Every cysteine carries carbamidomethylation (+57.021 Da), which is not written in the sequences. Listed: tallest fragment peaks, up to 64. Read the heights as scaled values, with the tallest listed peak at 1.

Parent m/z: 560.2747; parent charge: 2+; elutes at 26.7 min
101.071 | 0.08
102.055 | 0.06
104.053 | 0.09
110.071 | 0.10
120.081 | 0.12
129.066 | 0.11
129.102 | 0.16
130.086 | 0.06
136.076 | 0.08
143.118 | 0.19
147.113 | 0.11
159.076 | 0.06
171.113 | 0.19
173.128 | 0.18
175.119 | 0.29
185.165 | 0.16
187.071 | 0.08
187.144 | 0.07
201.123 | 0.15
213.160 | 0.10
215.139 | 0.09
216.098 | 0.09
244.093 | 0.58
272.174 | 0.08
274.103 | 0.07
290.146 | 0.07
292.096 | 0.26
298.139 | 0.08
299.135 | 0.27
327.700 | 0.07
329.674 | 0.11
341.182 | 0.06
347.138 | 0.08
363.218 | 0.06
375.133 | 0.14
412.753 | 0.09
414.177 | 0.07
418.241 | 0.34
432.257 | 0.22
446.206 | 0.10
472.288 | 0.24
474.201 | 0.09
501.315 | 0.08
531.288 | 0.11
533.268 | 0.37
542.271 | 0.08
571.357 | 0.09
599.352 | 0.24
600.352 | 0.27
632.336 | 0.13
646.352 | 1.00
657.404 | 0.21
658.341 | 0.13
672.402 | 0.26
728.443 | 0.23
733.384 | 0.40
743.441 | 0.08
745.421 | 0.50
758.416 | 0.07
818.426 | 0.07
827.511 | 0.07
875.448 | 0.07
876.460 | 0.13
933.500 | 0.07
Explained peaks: a2 = 101.07, M immonium = 104.05, b2 = 129.07, y1 = 175.12, a3 = 216.10, b3 = 244.09, a4 = 347.14, b4 = 375.13, y4 = 418.24, a5 = 446.21, b5 = 474.20, y5 = 533.27, y6 = 646.35, y7 = 745.42, y8 = 876.46
Best candidate: AGDMVIDGSVR
Posterior probability: 99%
Runners-up: nothing close
Modifications: none | Formula: C45H78N14O17S | Monoisotopic mass: 1118.5390 Da | Share of listed intensity explained: 38% | Bond coverage: 7 of 10 | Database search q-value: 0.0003 | Precursor neutral mass: 1118.535 Da

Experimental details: Enzyme used for proteolysis: trypsin. Fragment spectra were generated by HCD and measured on Orbitrap Exploris 480.